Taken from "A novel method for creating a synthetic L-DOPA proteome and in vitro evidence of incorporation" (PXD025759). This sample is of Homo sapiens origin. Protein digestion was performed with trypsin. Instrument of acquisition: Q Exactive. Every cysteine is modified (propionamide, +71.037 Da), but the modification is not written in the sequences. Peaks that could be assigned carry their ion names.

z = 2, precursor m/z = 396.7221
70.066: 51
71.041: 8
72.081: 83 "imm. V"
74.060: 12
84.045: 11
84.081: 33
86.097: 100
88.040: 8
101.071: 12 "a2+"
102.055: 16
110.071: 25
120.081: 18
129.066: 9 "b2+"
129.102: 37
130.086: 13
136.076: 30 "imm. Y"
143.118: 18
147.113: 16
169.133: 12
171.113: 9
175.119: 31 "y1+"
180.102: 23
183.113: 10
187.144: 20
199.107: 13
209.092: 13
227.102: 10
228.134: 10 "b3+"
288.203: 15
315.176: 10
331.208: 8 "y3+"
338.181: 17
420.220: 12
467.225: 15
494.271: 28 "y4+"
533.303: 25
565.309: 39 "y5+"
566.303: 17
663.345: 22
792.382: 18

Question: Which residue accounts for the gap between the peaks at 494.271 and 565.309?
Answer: The match is alanine (A): gap 71.038, residue mass 71.037.

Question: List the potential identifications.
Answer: GAVAYGVR (prob. 98%)

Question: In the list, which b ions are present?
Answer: b2 and b3.

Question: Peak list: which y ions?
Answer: y1, y3, y4 and y5.